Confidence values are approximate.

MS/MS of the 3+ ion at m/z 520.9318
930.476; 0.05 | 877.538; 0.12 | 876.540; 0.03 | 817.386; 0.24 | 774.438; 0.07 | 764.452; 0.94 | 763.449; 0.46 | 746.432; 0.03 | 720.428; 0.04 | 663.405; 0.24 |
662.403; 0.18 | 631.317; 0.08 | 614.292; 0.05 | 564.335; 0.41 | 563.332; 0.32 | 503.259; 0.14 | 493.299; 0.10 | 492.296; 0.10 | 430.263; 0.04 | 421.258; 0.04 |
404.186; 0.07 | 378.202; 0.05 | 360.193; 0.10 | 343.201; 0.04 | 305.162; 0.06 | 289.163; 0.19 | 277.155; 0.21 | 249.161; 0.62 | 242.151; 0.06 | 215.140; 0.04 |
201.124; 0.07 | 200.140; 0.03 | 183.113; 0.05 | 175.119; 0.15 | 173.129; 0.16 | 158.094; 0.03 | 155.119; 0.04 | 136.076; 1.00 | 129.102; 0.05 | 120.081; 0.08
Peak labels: y1 +R = 175.119; y2 +N = 289.163; y3 +D = 404.186; y4 +V = 503.259; y5 +Q = 631.317; b6 = 817.386; b7 +L = 930.476; y1-NH3 = 158.094; y5-NH3 = 614.292; a2 = 242.151; F immonium = 120.081
What it could be:
* (ac)-NLREFDLQVDNR | uncertain

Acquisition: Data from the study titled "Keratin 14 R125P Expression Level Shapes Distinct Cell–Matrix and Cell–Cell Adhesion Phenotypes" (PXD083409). The sample comes from Homo sapiens. Sample details: material: integrin adhesion complexes from keratinocytes; time: 72 h culture; extract: DTBP-crosslinked integrin adhesion complex isolation, in-gel trypsin digestion. Protease used: trypsin. MS instrument: Q Exactive HF.